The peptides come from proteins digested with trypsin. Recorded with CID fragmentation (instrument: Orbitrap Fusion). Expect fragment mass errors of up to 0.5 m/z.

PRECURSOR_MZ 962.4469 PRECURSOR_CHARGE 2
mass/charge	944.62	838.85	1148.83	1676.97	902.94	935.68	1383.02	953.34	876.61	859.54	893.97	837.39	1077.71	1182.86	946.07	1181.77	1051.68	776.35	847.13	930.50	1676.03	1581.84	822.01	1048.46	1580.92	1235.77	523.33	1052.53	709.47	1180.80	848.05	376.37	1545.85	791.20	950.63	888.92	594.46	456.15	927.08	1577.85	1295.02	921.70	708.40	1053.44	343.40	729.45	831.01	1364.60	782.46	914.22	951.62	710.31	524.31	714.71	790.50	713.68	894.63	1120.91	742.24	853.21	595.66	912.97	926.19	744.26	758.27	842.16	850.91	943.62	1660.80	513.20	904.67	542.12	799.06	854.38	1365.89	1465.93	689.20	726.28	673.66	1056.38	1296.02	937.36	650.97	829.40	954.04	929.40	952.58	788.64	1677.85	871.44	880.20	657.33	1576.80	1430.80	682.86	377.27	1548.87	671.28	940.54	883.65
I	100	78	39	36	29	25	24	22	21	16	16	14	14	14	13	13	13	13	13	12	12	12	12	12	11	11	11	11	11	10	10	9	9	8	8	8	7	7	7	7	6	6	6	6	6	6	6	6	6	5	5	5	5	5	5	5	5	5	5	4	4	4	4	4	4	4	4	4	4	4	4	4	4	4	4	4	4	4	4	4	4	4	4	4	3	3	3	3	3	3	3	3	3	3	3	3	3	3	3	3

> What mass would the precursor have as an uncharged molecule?
1922.879 Da [(m/z − 1.00728) × 2].

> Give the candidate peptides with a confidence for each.
[TMT6plex]-LLGTDFSNASM[Oxidation]YDGST
Certainty: high, 99%

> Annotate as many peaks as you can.
343.40 → b1
671.28 → y6-18
729.45 → b5
776.35 → y7
829.40 → y8-18
876.61 → b6
935.68 → a7
953.34 → p-18^2
1048.46 → y10
1077.71 → b8
1148.83 → b9
1235.77 → b10
1365.89 → b11-17
1383.02 → b11
1545.85 → b12
1581.84 → y15
1660.80 → b13

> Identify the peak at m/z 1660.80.
m/z 1660.80 is due to b13, that is, the first 13 residues (LLGTDFSNASMYD), charge 1+.

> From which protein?
glycine dehydrogenase (aminomethyl-transferring) (PAPYR_3126, A0ABQ8UMW0), residues 152 to 167 (not unique: other genes encoding it, 1).

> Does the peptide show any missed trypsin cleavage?
None.